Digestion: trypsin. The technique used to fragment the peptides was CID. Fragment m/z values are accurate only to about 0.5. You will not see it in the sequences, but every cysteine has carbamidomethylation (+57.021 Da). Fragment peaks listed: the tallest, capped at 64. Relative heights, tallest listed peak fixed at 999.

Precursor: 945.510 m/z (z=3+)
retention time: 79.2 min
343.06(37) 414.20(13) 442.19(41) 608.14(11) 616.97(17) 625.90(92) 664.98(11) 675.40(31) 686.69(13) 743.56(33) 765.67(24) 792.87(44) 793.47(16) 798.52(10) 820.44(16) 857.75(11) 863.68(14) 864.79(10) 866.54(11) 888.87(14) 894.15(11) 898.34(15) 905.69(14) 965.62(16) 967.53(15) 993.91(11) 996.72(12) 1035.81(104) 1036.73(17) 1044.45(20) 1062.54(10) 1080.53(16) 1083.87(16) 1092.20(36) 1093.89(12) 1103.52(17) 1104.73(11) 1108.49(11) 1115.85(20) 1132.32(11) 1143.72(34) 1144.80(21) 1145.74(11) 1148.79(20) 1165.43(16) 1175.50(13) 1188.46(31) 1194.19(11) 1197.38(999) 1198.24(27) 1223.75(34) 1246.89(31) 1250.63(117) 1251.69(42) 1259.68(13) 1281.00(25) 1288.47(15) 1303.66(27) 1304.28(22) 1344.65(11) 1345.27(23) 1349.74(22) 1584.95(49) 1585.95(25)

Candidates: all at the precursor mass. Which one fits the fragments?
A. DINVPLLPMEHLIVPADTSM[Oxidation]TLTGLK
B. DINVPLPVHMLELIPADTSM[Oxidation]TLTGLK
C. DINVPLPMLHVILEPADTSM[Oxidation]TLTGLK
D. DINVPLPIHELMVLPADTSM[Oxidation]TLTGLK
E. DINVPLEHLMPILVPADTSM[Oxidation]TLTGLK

Answer: A (DINVPLLPMEHLIVPADTSM[Oxidation]TLTGLK). The counts of b and y ions that match are 23 for A, 17 for B, 17 for C, 17 for D and 20 for E.

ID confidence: very strong, 99%
Marked peaks:
- 1250.63: y12+
- 625.90: y12++
- 1349.74: y13+
- 675.40: y13++
- 1035.81: y19++
- 1092.20: y20++
- 1148.79: y21++
- 1197.38: y22++
- 1246.89: y23++
- 1303.66: y24++
- 343.06: b3+
- 442.19: b4+
- 765.67: b7+
- 743.56: b13++
- 1584.95: b14+
- 1143.72: b21-H2O++
- 1251.69: y12+ isotope
- 1585.95: b14+ isotope